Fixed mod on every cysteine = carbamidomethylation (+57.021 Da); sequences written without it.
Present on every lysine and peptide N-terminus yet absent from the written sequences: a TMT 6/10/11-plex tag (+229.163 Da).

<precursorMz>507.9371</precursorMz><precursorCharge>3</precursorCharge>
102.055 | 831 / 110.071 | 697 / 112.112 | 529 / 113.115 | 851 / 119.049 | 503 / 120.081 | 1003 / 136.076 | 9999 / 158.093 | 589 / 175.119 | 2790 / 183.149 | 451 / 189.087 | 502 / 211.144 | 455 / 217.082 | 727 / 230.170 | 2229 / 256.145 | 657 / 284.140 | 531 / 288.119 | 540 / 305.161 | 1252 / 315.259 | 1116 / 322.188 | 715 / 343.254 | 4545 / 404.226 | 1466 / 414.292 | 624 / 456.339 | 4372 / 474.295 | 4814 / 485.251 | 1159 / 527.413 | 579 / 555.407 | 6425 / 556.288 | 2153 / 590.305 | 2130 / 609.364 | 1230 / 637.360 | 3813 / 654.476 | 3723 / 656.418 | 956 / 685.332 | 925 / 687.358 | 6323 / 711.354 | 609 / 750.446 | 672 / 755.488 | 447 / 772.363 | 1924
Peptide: IMYLSEAYFR
Certainty: 99%
Lower-ranked matches: none
Mods: only the fixed ones
Calculated monoisotopic mass: 1520.7900 Da
Cleavages seen: 9 of 9
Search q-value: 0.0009
Residues the ladder does not order: none
Ion assignments:
immonium Y: 136.076
b(2): 474.295
b(1): 343.254
b(3): 637.360
y(1): 175.119
whole tag: 230.170
y(4): 556.288
y(6): 772.363
y(2)-NH3: 305.161
a(3): 609.364
y(3): 485.251
a(1): 315.259
immonium F: 120.081
y(5): 685.332
immonium E: 102.055
internal SE: 217.082
y(2): 322.188
b(4): 750.446
y(1)-NH3: 158.093
internal SEA: 288.119
internal SE-CO: 189.087

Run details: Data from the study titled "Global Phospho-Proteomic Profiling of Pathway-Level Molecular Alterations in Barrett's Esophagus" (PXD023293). Derived from Homo sapiens. The protein sample was treated with trypsin for digestion. The instrument used was Q Exactive HF-X. Fragment m/z values are singly charged equivalents where a charge could be assigned, and as recorded otherwise.